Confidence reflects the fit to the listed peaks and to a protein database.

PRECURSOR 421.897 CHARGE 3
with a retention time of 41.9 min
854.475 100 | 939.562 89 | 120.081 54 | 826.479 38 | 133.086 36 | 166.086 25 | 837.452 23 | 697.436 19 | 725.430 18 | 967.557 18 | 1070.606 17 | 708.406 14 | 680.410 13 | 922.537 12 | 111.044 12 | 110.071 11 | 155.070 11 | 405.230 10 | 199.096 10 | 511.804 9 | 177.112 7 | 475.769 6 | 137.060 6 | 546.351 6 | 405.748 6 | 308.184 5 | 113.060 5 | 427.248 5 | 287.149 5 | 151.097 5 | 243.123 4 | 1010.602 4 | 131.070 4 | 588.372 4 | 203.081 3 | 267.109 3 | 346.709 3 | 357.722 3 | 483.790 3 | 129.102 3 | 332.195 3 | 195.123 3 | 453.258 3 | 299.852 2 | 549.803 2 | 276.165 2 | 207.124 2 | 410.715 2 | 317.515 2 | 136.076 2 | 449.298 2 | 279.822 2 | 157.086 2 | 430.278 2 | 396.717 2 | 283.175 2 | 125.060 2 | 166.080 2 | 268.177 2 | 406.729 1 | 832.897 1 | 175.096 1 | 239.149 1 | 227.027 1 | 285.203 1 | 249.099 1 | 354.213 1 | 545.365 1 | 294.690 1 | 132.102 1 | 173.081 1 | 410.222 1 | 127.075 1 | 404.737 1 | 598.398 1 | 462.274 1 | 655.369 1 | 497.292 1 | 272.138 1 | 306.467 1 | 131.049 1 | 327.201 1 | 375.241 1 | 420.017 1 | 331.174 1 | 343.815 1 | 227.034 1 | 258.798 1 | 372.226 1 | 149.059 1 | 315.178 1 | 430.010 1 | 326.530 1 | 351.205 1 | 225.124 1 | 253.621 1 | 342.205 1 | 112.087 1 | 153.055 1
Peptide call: KRFRHELMF
ID confidence: secure
Monoisotopic mass: 1262.6706 Da; Backbone bonds with an ion: 6 of 8; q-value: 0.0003; Source protein: Ubiquitin carboxyl-terminal hydrolase 33 (USP33, Q8TEY7); Residues: 617-625; Taxon: Homo sapiens
Fragment assignments: 110.071 is imm. H; 112.087 is imm. R-17; 120.081 is imm. F; 166.086 is y1; 268.177 is b2-17; 285.203 is b2; 294.690 is b4^2+; 354.213 is b5-18^2+; 475.769 is b7-17^2+; 549.803 is b8^2+; 588.372 is b4; 697.436 is a5; 708.406 is b5-17; 725.430 is b5; 826.479 is a6; 837.452 is b6-17; 854.475 is b6; 939.562 is a7; 967.557 is b7

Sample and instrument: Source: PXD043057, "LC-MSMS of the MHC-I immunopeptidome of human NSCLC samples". The biological material was derived from Homo sapiens. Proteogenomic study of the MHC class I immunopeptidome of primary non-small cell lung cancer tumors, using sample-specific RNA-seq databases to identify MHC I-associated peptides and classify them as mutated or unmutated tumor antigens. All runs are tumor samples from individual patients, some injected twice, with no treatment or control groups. Conditions of this sample: material: lung tumor tissue; clinical group: non-small cell lung carcinoma; extract: MHC class I immunoprecipitation (W6/32), eluted peptides. Was there a digestion step? No, the peptides were measured without protease treatment. MS/MS acquired on orbitrap.